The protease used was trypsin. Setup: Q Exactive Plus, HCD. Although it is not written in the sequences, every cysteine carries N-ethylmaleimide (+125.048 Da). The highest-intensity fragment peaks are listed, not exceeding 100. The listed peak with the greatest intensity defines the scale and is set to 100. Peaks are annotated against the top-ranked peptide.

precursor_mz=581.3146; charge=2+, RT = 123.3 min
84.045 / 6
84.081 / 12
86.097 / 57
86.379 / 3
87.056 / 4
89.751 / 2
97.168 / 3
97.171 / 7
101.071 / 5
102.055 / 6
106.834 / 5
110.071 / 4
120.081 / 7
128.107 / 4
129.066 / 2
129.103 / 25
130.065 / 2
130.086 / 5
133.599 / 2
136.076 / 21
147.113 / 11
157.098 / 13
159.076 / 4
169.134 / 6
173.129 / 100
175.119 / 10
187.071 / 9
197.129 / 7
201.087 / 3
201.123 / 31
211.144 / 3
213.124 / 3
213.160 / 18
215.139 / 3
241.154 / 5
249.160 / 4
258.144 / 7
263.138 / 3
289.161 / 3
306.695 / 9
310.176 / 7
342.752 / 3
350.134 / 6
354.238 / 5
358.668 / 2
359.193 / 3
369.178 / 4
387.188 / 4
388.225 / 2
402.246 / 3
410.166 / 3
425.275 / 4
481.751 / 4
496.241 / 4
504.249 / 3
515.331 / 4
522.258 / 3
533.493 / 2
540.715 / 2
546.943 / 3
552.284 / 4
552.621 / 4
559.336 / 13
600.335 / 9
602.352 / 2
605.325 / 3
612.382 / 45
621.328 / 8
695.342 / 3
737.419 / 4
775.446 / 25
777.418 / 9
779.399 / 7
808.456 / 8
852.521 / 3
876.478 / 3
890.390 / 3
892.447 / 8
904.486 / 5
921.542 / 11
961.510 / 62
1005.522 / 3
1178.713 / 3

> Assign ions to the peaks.
84.045 immonium E-H2O | 86.097 immonium L/I | 87.056 immonium N | 102.055 immonium E | 136.076 immonium Y | 159.076 int(GE-CO) | 173.129 a(2) | 175.119 y(1) | 187.071 int(GE) | 201.123 b(2) | 211.144 int(PL) | 258.144 b(3) | 289.161 y(2) | 306.695 y(5)^2 | 350.134 int(GEY) | 359.193 a(4) | 369.178 b(4)-H2O | 387.188 b(4) | 388.225 y(6)^2 | 402.246 y(3) | 515.331 y(4) | 612.382 y(5) | 775.446 y(6) | 904.486 y(7) | 961.510 y(8)

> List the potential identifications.
1) SIGEYPLLNR (99%)
Likely interfering peptide: GVIDGVVEM(ox)VK, charge 2, m/z 581.31; its peaks: 147.113 y(1) | 157.098 b(2) | 522.258 y(4) | 621.328 y(5) | 777.418 y(7) | 892.447 y(8) | 1005.522 y(9)